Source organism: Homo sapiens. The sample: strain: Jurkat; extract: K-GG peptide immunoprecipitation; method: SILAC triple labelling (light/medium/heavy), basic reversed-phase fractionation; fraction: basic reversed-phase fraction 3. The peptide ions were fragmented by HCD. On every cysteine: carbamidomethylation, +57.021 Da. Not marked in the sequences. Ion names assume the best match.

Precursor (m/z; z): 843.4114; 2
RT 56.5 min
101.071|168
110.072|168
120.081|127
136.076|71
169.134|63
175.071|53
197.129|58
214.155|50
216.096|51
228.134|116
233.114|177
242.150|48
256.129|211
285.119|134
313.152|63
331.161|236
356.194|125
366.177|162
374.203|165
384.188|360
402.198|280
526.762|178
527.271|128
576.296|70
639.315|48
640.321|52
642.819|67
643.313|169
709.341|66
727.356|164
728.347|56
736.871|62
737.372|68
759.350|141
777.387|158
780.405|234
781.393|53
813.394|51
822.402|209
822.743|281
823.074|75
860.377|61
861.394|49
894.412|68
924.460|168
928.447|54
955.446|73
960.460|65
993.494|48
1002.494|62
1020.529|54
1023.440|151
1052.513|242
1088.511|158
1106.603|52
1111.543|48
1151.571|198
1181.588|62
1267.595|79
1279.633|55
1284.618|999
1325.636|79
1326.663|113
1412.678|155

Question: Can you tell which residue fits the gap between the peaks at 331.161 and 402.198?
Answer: The match is alanine (A): gap 71.037, residue mass 71.037.

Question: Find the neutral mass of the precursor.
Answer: Result 1684.808 Da; calc: (m/z − 1.00728) × 2.

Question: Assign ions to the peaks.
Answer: 1284.618 y11; 384.188 b5-H2O; 402.198 b5; 331.161 b4; 256.129 b3-H2O; 233.114 y2; 110.072 imm H; 101.071 imm Q; 374.203 a5; 727.356 b8; 1088.511 y9; 1412.678 y13; 759.350 y6; 120.081 imm F; 228.134 internal-QV; 1325.636 b13; 1267.595 y11-NH3; 642.819 y11 2+; 709.341 b8-H2O; 313.152 b4-H2O; 169.134 internal-PV-CO; 860.377 y7; 197.129 internal-PV; 175.071 b2

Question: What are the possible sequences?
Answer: SSVGAPVEVTHNFQVD (0.99)

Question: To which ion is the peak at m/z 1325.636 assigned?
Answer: At m/z 1325.636: b13, corresponding to the first 13 residues (SSVGAPVEVTHNF), charge 1+.